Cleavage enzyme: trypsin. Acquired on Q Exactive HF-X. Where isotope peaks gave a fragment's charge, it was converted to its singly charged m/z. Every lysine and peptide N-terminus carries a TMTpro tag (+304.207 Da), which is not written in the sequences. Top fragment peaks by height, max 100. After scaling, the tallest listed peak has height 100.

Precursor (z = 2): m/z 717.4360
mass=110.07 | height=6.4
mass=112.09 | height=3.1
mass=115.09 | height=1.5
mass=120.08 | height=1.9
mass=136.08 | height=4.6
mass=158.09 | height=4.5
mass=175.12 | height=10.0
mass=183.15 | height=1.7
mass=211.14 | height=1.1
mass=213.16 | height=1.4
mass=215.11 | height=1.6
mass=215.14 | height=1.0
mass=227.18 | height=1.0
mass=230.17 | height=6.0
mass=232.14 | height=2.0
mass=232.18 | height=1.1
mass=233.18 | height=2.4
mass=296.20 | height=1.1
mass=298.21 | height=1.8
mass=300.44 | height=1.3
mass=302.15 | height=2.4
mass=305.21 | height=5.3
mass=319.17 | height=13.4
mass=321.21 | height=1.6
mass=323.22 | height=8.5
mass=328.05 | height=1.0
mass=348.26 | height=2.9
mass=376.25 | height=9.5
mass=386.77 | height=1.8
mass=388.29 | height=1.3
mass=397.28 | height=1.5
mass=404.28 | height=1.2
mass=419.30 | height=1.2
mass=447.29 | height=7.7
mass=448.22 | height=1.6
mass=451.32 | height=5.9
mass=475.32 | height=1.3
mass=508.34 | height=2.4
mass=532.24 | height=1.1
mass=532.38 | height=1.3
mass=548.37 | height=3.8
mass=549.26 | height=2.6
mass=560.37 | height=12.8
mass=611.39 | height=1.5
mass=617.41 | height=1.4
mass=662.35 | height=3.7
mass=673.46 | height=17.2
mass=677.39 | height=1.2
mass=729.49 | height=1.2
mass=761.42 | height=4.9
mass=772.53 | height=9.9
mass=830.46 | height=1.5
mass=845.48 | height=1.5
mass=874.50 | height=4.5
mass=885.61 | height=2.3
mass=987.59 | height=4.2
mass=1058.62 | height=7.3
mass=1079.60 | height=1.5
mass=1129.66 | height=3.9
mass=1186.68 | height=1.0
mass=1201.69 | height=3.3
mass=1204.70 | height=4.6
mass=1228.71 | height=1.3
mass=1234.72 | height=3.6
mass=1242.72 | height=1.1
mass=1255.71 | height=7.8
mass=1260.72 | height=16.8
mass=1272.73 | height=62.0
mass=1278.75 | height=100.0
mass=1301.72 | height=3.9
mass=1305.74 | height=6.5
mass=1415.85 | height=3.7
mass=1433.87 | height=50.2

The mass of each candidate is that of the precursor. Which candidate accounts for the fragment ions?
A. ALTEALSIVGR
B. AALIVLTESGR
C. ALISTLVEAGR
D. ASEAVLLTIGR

(B)
Compare the matched b and y ions: 4 for A, 16 for B, 4 for C and 4 for D.

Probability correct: 0.99
Peaks accounted for:
- 112.09: immonium R-17
- 158.09: y1-17
- 175.12: y1
- 215.11: y2-17
- 232.14: y2
- 298.21: internal-ALI
- 302.15: y3-17
- 305.21: tag ion
- 319.17: y3
- 348.26: a1
- 376.25: b1
- 397.28: internal-ALIV
- 419.30: a2
- 447.29: b2
- 448.22: y4
- 532.24: y5-17
- 532.38: a3
- 549.26: y5
- 560.37: b3
- 662.35: y6
- 673.46: b4
- 761.42: y7
- 772.53: b5
- 874.50: y8
- 885.61: b6
- 987.59: y9
- 1058.62: y10
- 1433.87: p